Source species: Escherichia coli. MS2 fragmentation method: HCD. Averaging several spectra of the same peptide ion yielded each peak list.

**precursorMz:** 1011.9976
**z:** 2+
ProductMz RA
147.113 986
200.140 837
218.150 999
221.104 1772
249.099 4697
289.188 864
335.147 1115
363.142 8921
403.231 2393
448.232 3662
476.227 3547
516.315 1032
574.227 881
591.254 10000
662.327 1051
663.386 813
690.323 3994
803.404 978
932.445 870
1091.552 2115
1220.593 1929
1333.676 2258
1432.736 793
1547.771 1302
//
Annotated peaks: 147.113 y1; 200.140 y2-H2O; 218.150 y2; 221.104 a2; 249.099 b2; 289.188 y3; 335.147 a3; 363.142 b3; 403.231 y4; 448.232 a4; 476.227 b4; 516.315 y5; 574.227 b5-NH3; 591.254 b5; 662.327 a6; 663.386 y6; 690.323 b6; 803.404 b7; 932.445 b8; 1091.552 y10; 1220.593 y11; 1333.676 y12; 1432.736 y13; 1547.771 y14
Call: E[Glu->pyro-Glu]HNIDVLEGNEQFINAAK - 99%
PTMs: cyclisation to pyroglutamate on E1; Elemental formula: C88H135N25O30; Theoretical neutral mass: 2021.9807 Da; Bond coverage: 13 of 17